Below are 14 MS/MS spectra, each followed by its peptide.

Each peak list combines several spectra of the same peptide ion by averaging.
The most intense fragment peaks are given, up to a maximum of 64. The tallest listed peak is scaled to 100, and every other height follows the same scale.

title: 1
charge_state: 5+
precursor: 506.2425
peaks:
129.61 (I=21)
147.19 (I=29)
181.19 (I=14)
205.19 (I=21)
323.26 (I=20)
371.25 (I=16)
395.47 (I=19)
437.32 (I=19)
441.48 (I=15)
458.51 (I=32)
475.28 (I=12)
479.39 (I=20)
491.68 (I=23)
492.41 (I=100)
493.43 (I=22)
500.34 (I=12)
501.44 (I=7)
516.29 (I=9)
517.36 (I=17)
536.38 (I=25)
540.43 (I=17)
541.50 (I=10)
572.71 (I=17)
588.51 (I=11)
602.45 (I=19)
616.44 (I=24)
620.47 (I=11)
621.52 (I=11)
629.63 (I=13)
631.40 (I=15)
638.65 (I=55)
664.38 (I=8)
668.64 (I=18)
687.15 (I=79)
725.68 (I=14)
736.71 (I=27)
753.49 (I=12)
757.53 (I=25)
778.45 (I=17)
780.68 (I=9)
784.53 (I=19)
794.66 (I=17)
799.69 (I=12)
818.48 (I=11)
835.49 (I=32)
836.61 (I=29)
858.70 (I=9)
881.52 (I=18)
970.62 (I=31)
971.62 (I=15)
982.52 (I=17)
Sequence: [+42.0106]-MFGFGHHGQNPPAHGGVHQPTFK (0.99)
Order not fixed by the main ion series: M1-N10, P12-H14, G15-V17, T21-F22
Matched peaks: 147.19 [y1 +K], 395.47 [y3 +TF], 492.41 [y4 +P], 620.47 [y5 +Q], 757.53 [y6 +H], 970.62 [y9 +GGV], 638.65 [y12^2 +PAH], 687.15 [y13^2 +P], 458.51 [y13^3], 602.45 [y5-H2O], 493.43 [y4 13C], 971.62 [y9 13C]

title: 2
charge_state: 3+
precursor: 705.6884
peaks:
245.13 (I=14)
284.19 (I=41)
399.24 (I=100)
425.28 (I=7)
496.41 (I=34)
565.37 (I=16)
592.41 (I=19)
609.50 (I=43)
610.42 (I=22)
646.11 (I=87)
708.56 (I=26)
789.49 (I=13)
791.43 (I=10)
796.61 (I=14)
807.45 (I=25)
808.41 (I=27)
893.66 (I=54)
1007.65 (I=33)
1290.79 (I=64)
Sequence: QGGGYFNTPGEDPSVLLHVK (0.90)
Order not fixed by the main ion series: Q1-T8, P9-E11, D12-S14, L17-K20
Matched peaks: 496.41 [y4], 609.50 [y5 +L], 708.56 [y6 +V], 1007.65 [y9 +DPS], 1290.79 [y12 +PGE], 646.11 [y12^2], 807.45 [b8-H2O], 808.41 [b8-NH3], 592.41 [y5-NH3 or b6-H2O]

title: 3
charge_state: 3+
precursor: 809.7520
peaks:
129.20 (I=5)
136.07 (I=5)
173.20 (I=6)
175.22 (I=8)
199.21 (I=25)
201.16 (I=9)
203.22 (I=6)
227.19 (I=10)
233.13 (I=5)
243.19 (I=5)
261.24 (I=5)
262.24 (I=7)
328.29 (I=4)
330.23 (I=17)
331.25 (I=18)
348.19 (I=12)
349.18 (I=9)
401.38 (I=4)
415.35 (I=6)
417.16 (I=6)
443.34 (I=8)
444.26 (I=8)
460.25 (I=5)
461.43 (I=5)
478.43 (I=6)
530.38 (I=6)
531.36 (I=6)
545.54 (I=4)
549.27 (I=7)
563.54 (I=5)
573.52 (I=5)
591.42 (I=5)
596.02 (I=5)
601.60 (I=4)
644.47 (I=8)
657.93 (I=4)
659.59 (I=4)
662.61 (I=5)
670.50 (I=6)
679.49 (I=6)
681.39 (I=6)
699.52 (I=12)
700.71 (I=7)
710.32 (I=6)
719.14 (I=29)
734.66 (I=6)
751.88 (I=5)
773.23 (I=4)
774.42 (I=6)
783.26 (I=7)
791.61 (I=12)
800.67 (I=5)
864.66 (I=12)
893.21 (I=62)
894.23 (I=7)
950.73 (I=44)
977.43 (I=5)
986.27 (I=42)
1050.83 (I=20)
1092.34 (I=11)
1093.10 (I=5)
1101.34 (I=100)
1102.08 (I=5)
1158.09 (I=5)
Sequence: LITEADGYQPHLIAPEQGYRR (0.99)
Order not fixed by the main ion series: Y8-Q9, P10-E16, Q17-Y19
Matched peaks: 175.22 [y1 +R], 331.25 [y2 +R], 679.49 [y5 +QGY], 719.14 [y12^2], 864.66 [y14^2 +YQ], 893.21 [y15^2 +G], 950.73 [y16^2 +D], 986.27 [y17^2 +A], 1050.83 [y18^2 +E], 1101.34 [y19^2 +T], 227.19 [b2 +LI], 328.29 [b3 +T], 1092.34 [y19-H2O^2], 199.21 [a2], 136.07 [imm(Y)]

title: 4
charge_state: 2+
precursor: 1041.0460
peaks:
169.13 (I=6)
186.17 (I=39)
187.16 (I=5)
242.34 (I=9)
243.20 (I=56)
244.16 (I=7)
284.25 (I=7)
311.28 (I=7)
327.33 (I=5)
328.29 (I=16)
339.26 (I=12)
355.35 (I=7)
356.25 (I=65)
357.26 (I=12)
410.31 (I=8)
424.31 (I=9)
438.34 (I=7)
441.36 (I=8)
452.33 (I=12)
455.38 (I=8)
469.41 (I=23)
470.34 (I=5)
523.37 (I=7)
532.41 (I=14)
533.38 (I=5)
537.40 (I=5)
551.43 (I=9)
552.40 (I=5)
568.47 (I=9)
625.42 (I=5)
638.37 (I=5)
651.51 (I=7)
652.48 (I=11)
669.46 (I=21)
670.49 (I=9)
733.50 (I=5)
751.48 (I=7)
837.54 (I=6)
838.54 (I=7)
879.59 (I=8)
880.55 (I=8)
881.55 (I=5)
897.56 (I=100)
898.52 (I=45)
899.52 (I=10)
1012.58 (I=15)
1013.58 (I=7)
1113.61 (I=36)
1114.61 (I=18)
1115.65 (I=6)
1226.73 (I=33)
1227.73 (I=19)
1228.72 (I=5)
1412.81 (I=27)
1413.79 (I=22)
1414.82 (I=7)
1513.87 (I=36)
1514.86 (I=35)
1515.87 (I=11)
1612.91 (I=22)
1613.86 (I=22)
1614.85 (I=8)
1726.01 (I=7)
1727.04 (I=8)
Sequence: NAGLIVTWITDPMHGNTIK (0.99)
Order not fixed by the main ion series: N1-A2, T7-W8, P12-H14, G15-K19
Matched peaks: 532.41 [y5], 897.56 [y8 +PMH], 1012.58 [y9 +D], 1113.61 [y10 +T], 1226.73 [y11 +I], 1513.87 [y13 +TW], 1612.91 [y14 +V], 1726.01 [y15 +I], 186.17 [b2 +NA], 243.20 [b3 +G], 356.25 [b4 +L], 469.41 [b5 +I], 568.47 [b6 +V], 242.34 [y2-H2O], 879.59 [y8-H2O], 880.55 [y8-NH3], 169.13 [b2-NH3], 339.26 [b4-NH3], 452.33 [b5-NH3], 551.43 [b6-NH3], 837.54 [b8-H2O], 838.54 [b8-NH3], 328.29 [a4], 441.36 [a5], 652.48 [b7-NH3 or y6-NH3], 669.46 [y6 or b7], 1412.81 [y12 or b13], 357.26 [b4 13C], 470.34 [b5 13C], 533.38 [y5 13C], 552.40 [b6-NH3 13C], 881.55 [y8-NH3 13C], 898.52 [y8 13C], 1013.58 [y9 13C], 1114.61 [y10 13C], 1227.73 [y11 13C], 1514.86 [y13 13C], 1613.86 [y14 13C], 1727.04 [y15 13C]

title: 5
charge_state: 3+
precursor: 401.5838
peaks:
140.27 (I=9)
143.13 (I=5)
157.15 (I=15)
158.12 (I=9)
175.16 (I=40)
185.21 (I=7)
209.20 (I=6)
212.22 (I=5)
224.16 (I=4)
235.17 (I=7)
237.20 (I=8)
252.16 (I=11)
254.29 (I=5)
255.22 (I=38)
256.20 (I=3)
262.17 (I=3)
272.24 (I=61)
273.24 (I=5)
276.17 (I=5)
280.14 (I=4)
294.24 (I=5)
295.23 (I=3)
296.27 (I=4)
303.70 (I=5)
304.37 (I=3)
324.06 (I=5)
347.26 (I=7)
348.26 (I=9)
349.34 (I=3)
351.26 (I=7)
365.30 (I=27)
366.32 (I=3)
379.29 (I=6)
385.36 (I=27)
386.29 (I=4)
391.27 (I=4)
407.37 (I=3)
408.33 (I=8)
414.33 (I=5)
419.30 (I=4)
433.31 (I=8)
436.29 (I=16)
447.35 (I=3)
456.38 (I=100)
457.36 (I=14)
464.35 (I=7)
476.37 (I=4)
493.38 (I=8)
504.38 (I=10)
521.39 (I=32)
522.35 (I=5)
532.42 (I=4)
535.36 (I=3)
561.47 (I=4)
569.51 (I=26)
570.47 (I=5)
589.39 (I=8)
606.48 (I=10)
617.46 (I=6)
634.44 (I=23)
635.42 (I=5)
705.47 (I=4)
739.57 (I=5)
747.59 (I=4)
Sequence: LNHVGILAIPR (0.99)
Order not fixed by the main ion series: L1-H3
Matched peaks: 175.16 [y1 +R], 272.24 [y2 +P], 385.36 [y3 +I], 456.38 [y4 +A], 569.51 [y5 +L], 739.57 [y7 +GI], 365.30 [b3 +LNH], 464.35 [b4 +V], 521.39 [b5 +G], 634.44 [b6 +I], 747.59 [b7 +L], 157.15 [y1-H2O], 254.29 [y2-H2O], 255.22 [y2-NH3], 347.26 [b3-H2O], 348.26 [b3-NH3], 447.35 [b4-NH3], 504.38 [b5-NH3], 252.16 [b5-H2O^2], 366.32 [b3 13C], 386.29 [y3 13C], 457.36 [y4 13C], 522.35 [b5 13C], 570.47 [y5 13C], 635.42 [b6 13C]

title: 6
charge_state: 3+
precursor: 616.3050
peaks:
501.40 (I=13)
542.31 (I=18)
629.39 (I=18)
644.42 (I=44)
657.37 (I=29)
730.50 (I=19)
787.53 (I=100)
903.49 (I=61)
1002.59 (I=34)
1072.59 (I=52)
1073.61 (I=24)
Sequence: LC[+57.0215]ESALTAVDGSPHYVK (0.90)
Order not fixed by the main ion series: L1-T7, V9-D10, S12-K17
Matched peaks: 730.50 [y6], 787.53 [y7 +G], 501.40 [y9^2 +VD], 1072.59 [y10 +A], 657.37 [b6-NH3], 1073.61 [y10 13C]

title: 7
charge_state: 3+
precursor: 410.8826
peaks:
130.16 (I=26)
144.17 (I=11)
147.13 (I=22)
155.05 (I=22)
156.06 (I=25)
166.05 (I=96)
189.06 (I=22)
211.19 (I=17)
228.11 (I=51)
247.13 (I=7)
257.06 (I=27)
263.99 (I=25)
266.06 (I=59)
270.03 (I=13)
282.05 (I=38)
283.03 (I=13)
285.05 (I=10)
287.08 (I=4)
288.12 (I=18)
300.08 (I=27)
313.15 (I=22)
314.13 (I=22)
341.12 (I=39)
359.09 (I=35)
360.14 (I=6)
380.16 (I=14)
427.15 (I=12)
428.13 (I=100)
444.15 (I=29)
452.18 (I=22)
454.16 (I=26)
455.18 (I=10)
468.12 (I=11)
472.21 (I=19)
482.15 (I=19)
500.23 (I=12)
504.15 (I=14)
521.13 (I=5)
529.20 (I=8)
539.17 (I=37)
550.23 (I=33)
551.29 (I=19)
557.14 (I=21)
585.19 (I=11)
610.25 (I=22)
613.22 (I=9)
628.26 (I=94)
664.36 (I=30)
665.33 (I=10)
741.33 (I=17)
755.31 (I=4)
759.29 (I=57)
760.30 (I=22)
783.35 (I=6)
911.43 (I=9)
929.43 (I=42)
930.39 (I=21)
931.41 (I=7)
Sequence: MGIGLMSLSGHK (0.99)
Order not fixed by the main ion series: S7-L8, G10-H11
Matched peaks: 147.13 [y1 +K], 341.12 [y3 +GH], 428.13 [y4 +S], 628.26 [y6 +SL], 759.29 [y7 +M], 380.16 [y7^2], 929.43 [y9 +GL], 550.23 [y11^2 +GI], 189.06 [b2 +MG], 359.09 [b4 +IG], 472.21 [b5 +L], 266.06 [y2-H2O], 610.25 [y6-H2O], 741.33 [y7-H2O], 911.43 [y9-H2O], 454.16 [b5-H2O], 585.19 [b6-H2O], 444.15 [a5], 360.14 [b4 13C], 455.18 [b5-H2O 13C], 760.30 [y7 13C], 930.39 [y9 13C]

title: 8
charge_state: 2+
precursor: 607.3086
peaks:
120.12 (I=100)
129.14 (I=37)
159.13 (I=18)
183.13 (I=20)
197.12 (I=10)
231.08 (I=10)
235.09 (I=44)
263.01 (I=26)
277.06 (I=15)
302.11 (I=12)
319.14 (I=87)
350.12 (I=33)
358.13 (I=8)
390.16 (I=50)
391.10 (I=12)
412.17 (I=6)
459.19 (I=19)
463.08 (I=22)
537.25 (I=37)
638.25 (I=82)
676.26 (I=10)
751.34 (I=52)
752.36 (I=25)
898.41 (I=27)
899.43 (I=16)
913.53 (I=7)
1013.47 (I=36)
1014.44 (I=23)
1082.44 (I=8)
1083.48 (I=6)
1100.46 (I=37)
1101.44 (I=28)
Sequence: LSDFLTFAN[+0.9840]GK (0.99)
Order not fixed by the main ion series: N9-K11
Matched peaks: 319.14 [y3 +N[+0.9840]GK], 390.16 [y4 +A], 537.25 [y5 +F], 638.25 [y6 +T], 751.34 [y7 +L], 898.41 [y8 +F], 1013.47 [y9 +D], 1100.46 [y10 +S], 463.08 [b4], 129.14 [y1-H2O], 302.11 [y3-NH3], 1082.44 [y10-H2O], 183.13 [b2-H2O], 120.12 [imm(F)], 391.10 [y4 13C], 752.36 [y7 13C], 899.43 [y8 13C], 1014.44 [y9 13C], 1101.44 [y10 13C]

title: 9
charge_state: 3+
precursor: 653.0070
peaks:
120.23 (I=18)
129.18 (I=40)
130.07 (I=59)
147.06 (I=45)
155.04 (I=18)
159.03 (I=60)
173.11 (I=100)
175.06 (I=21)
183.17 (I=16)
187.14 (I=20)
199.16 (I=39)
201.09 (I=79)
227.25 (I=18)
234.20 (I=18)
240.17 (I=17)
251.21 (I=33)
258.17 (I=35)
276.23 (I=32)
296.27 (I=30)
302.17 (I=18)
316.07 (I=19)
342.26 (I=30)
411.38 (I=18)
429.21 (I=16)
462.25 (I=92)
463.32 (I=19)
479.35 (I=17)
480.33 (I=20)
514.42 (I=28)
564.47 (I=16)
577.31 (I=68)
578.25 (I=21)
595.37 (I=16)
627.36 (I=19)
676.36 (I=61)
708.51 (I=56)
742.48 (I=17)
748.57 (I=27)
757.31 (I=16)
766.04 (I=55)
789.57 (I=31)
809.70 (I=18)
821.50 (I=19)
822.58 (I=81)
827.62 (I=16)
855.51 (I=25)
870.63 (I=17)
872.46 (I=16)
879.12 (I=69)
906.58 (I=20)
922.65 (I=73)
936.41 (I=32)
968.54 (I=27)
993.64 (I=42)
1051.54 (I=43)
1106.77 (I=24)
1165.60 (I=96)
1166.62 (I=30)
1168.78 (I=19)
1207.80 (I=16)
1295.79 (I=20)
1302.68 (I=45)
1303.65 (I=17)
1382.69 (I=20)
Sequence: LSLLDLHNDFIVDWEK (0.99)
Order not fixed by the main ion series: none
Matched peaks: 147.06 [y1 +K], 276.23 [y2 +E], 462.25 [y3 +W], 577.31 [y4 +D], 676.36 [y5 +V], 789.57 [y6 +I], 936.41 [y7 +F], 1051.54 [y8 +D], 1165.60 [y9 +N], 1302.68 [y10 +H], 708.51 [y11^2 +L], 766.04 [y12^2 +D], 822.58 [y13^2 +L], 879.12 [y14^2 +L], 922.65 [y15^2 +S], 201.09 [b2 +LS], 906.58 [b8], 748.57 [b13^2], 129.18 [y1-H2O], 130.07 [y1-NH3], 183.17 [b2-H2O], 296.27 [b3-H2O], 173.11 [a2], 120.23 [imm(F)], 159.03 [imm(W)], 463.32 [y3 13C], 578.25 [y4 13C], 1166.62 [y9 13C], 1303.65 [y10 13C]

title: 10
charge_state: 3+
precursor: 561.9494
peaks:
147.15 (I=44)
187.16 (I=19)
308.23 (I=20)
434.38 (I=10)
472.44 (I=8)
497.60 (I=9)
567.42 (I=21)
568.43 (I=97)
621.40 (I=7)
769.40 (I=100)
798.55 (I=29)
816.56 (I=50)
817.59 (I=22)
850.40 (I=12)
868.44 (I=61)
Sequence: LGHGN[+0.9840]SSDVFTPQPVK (0.90)
Order not fixed by the main ion series: L1-H3, G4-S6, S7-V9, F10-T11, P12-V15
Matched peaks: 147.15 [y1 +K], 568.43 [y5], 816.56 [y7 +FT], 308.23 [b3 +LGH], 567.42 [b6 +GN[+0.9840]S], 868.44 [b9 +SDV], 798.55 [y7-H2O], 850.40 [b9-H2O], 769.40 [b8 or b15^2], 817.59 [y7 13C]

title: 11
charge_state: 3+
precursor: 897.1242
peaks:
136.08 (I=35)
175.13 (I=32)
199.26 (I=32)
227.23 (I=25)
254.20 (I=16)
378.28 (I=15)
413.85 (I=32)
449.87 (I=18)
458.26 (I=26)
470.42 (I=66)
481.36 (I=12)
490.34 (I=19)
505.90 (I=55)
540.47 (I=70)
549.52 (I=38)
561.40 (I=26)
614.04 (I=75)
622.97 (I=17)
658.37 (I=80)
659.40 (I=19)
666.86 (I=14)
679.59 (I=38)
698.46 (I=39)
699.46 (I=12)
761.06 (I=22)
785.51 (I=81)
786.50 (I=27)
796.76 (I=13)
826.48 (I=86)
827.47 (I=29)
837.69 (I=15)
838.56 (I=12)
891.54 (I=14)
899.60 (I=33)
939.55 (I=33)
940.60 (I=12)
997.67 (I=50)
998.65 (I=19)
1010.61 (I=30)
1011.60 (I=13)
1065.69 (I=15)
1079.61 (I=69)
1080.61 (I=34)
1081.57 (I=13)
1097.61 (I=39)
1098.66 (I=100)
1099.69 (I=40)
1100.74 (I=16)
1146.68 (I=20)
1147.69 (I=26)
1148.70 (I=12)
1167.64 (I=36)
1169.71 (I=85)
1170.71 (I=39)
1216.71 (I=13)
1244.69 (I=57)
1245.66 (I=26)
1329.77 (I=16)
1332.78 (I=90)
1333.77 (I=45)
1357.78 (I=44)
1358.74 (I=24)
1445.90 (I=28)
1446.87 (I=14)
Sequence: RDADAEPALASFLYATVLSHASLDR (0.99)
Order not fixed by the main ion series: R1-D4, A5-E6, S22-D24
Matched peaks: 175.13 [y1 +R], 490.34 [y4 +SLD], 561.40 [y5 +A], 698.46 [y6 +H], 785.51 [y7 +S], 449.87 [y8^2 +L], 997.67 [y9 +V], 1098.66 [y10 +T], 1169.71 [y11 +A], 1332.78 [y12 +Y], 666.86 [y12^2], 1445.90 [y13 +L], 458.26 [b4], 658.37 [b6 +AE], 378.28 [b7^2 +P], 826.48 [b8 +A], 413.85 [b8^2], 939.55 [b9 +L], 470.42 [b9^2], 1010.61 [b10 +A], 505.90 [b10^2], 1097.61 [b11 +S], 549.52 [b11^2], 1244.69 [b12 +F], 622.97 [b12^2], 1357.78 [b13 +L], 679.59 [b13^2], 761.06 [b14^2 +Y], 796.76 [b15^2 +A], 254.20 [b2-H2O], 1079.61 [b11-H2O], 614.04 [b12-H2O^2], 891.54 [precursor-H2O^3], 136.08 [imm(Y)], 659.40 [b6 13C], 699.46 [y6 13C], 786.50 [y7 13C], 827.47 [b8 13C], 940.60 [b9 13C], 998.65 [y9 13C], 1011.60 [b10 13C], 1080.61 [b11-H2O 13C], 1099.69 [y10 13C], 1170.71 [y11 13C], 1245.66 [b12 13C], 1333.77 [y12 13C], 1358.74 [b13 13C], 1446.87 [y13 13C]

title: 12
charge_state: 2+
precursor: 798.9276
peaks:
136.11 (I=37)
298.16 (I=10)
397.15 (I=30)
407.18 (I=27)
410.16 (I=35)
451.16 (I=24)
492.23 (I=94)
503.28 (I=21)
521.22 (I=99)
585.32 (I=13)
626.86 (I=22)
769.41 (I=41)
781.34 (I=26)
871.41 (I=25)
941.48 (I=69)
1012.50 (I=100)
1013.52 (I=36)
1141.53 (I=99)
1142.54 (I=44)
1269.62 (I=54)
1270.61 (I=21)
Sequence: LTIQEAATSLATSYK (0.90)
Order not fixed by the main ion series: L1-I3, A7-T8, S9-T12, S13-K15
Matched peaks: 397.15 [y3 +SYK], 769.41 [y7], 941.48 [y9 +AT], 1012.50 [y10 +A], 1141.53 [y11 +E], 1269.62 [y12 +Q], 585.32 [b5], 136.11 [imm(Y)], 1013.52 [y10 13C], 1142.54 [y11 13C]

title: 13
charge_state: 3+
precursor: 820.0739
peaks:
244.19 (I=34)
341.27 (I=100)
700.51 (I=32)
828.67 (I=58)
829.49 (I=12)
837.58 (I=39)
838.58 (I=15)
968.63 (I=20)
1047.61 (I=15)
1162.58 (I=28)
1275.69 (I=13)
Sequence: LAYRPVHMNTLDDEVESFPPK (0.90)
Order not fixed by the main ion series: L1-V6, N9-T10, D13-E14, V15-F18, P20-K21
Matched peaks: 244.19 [y2 +PK], 341.27 [y3 +P], 1047.61 [y9], 1162.58 [y10 +D], 1275.69 [y11 +L], 700.51 [b6], 837.58 [b7 +H], 968.63 [b8 +M], 828.67 [b14^2], 838.58 [b7 13C]

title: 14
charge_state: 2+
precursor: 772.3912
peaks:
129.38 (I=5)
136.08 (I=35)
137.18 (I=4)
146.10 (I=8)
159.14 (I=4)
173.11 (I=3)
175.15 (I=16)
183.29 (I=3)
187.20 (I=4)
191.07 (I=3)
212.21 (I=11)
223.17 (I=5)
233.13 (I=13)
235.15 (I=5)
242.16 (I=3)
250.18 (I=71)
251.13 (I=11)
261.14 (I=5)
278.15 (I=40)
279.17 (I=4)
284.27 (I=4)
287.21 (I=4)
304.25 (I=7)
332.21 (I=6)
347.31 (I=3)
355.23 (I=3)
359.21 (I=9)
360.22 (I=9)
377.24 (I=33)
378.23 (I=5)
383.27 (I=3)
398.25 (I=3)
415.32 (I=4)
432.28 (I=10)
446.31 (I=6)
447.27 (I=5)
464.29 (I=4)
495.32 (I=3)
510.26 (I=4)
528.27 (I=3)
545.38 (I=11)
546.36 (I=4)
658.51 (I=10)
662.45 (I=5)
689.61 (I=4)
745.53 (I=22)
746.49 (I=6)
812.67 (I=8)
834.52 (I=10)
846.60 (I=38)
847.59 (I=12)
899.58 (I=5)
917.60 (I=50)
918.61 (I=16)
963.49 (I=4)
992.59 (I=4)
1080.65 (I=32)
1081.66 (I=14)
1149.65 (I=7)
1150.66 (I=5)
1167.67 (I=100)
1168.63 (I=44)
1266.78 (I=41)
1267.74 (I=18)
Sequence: NYVSYATSLLQER (0.99)
Order not fixed by the main ion series: N1-Y2
Matched peaks: 175.15 [y1 +R], 304.25 [y2 +E], 432.28 [y3 +Q], 545.38 [y4 +L], 658.51 [y5 +L], 745.53 [y6 +S], 846.60 [y7 +T], 917.60 [y8 +A], 1080.65 [y9 +Y], 1167.67 [y10 +S], 1266.78 [y11 +V], 278.15 [b2 +NY], 377.24 [b3 +V], 464.29 [b4 +S], 287.21 [y2-NH3], 415.32 [y3-NH3], 528.27 [y4-NH3], 899.58 [y8-H2O], 1149.65 [y10-H2O], 261.14 [b2-NH3], 359.21 [b3-H2O], 360.22 [b3-NH3], 446.31 [b4-H2O], 250.18 [a2], 136.08 [imm(Y)], 378.23 [b3 13C], 546.36 [y4 13C], 746.49 [y6 13C], 847.59 [y7 13C], 918.61 [y8 13C], 1081.66 [y9 13C], 1168.63 [y10 13C], 1267.74 [y11 13C]

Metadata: The sample was prepared from Zea mays. Fragmentation type: HCD. MS2 resolution: low (0.5 m/z tolerance).